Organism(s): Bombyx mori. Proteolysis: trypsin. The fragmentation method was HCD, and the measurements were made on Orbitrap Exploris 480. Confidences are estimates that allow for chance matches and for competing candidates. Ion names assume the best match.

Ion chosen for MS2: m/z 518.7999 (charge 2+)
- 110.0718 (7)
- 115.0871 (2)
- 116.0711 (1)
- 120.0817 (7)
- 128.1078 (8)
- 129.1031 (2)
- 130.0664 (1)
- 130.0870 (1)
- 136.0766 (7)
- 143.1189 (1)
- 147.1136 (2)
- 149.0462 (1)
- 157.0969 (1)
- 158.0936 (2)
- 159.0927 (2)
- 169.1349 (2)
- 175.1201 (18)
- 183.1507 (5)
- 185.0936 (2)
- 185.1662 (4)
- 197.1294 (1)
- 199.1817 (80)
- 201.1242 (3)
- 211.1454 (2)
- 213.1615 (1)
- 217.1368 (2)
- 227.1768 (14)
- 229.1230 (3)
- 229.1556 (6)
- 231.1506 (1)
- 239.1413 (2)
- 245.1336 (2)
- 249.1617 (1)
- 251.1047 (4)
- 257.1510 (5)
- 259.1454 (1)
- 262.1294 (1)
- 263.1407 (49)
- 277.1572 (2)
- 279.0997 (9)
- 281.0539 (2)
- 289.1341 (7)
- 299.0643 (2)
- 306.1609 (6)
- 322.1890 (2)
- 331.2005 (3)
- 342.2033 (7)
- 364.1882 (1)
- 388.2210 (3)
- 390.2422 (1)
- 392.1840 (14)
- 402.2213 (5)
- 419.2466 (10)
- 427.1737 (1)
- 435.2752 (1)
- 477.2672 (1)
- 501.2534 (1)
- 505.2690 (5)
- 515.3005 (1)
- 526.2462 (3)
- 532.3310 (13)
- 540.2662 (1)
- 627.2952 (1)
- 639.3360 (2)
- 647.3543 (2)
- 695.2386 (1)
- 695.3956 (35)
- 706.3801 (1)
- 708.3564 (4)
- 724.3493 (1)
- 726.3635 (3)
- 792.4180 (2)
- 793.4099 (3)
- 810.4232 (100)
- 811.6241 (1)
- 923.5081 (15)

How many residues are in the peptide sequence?
8 amino acid residues.

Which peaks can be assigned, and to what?
y1 +R: 175.1201
y2 +M: 306.1609
y3 +L: 419.2466
y4 +L: 532.3310
y5 +Y: 695.3956
y6 +D: 810.4232
y7 +I: 923.5081
b2 +LI: 227.1768
b3 +D: 342.2033
b4 +Y: 505.2690
y1-NH3: 158.0936
y2-NH3: 289.1341
y3-NH3: 402.2213
y4-NH3: 515.3005
y6-H2O: 792.4180
a2: 199.1817
internal LM-CO: 217.1368
internal LM: 245.1336
internal YL-CO: 249.1617
internal DY-CO: 251.1047
internal YL: 277.1572
internal DY: 279.0997
internal YLL: 390.2422
internal IDY: 392.1840
Imm-Y: 136.0766

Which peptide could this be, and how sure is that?
LIDYLLMR
How sure: very high, 99%